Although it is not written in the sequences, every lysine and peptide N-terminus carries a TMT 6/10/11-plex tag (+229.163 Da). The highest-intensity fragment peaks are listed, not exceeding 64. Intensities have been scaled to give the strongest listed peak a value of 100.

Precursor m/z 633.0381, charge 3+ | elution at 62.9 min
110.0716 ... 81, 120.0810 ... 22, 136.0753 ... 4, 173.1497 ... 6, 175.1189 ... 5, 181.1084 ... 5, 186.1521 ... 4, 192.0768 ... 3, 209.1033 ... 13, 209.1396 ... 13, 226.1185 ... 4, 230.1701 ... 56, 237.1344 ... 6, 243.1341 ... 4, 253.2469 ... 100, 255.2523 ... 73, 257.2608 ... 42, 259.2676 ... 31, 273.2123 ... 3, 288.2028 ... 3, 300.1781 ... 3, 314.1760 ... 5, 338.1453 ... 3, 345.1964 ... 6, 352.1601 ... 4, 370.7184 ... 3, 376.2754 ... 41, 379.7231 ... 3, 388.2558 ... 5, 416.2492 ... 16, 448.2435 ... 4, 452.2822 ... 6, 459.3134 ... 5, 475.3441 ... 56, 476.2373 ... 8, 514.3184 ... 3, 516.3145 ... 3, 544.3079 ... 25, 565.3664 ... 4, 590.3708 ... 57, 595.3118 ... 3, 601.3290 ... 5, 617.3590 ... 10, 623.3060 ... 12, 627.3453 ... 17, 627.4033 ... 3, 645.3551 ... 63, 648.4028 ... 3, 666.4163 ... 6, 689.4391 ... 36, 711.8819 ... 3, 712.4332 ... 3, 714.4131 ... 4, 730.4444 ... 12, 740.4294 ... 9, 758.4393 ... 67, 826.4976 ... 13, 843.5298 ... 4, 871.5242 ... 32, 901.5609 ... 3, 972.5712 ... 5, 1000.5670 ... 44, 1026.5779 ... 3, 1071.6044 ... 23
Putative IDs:
1. WQTLIEAHVDVK (0.99)
Chemical formula: C82[13C]8H143N19[15N]2O23; Calculated monoisotopic mass: 1896.0875 Da; Mass error: +2.6 ppm; Share of listed intensity explained: 65%; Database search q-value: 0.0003; Precursor neutral mass: 1896.092 Da
Peak assignments: 110.0716 (immonium H) | 181.1084 (int(AH-28)) | 209.1033 (int(AH)) | 209.1396 (int(HV-28)) | 230.1701 (tag ion) | 237.1344 (int(HV)) | 243.1341 (int(IE)) | 338.1453 (int(EAH)) | 352.1601 (int(HVD)) | 376.2754 (y1) | 388.2558 (a1) | 416.2492 (b1) | 475.3441 (y2) | 516.3145 (a2) | 544.3079 (b2) | 590.3708 (y3) | 617.3590 (a3) | 627.3453 (b3-18) | 645.3551 (b3) | 689.4391 (y4) | 711.8819 (b10(2+)) | 730.4444 (a4) | 740.4294 (b4-18) | 758.4393 (b4) | 826.4976 (y5) | 843.5298 (a5) | 871.5242 (b5) | 972.5712 (a6) | 1000.5670 (b6) | 1026.5779 (y7) | 1071.6044 (b7)

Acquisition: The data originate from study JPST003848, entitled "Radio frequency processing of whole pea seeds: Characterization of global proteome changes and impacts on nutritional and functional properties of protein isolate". This one is from Lathyrus oleraceus subsp. oleraceus. Sample details: material: seed protein isolate. Digestion enzyme: trypsin. For these measurements the instrument was Q Exactive.